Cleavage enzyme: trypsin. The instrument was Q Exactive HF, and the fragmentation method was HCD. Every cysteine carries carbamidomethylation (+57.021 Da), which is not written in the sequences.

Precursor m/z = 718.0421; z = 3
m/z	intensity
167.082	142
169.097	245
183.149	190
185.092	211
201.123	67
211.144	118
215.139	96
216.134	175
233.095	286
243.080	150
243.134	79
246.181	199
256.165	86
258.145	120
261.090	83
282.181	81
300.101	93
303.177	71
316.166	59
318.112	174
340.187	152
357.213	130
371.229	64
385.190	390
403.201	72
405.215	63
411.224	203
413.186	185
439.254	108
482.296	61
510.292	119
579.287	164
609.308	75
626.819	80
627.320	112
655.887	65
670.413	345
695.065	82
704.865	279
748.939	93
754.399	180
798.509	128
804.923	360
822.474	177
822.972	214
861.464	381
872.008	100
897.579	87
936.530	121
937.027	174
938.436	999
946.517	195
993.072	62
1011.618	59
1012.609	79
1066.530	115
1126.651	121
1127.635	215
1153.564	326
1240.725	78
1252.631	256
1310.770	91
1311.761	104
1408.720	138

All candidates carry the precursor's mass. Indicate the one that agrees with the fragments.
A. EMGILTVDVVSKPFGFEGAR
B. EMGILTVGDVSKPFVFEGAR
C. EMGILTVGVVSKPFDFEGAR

Option C, EMGILTVGVVSKPFDFEGAR.

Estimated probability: 99%
Annotated peaks:
201.12	internal TV
215.14	internal LT
216.13	internal SK
233.10	a2
243.08	b2-18
256.17	internal VGV
258.15	internal TVG
261.09	b2
300.10	b3-18
303.18	y3
318.11	b3
357.21	internal TVGV
371.23	internal LTVG
413.19	b4-18
579.29	y5
626.82	y11^2
627.32	b6-18
704.87	y13^2
754.40	y14^2
804.92	y15^2
861.46	y16^2
938.44	y8
946.52	y18^2
1066.53	y9
1153.56	y10
1252.63	y11
1408.72	y13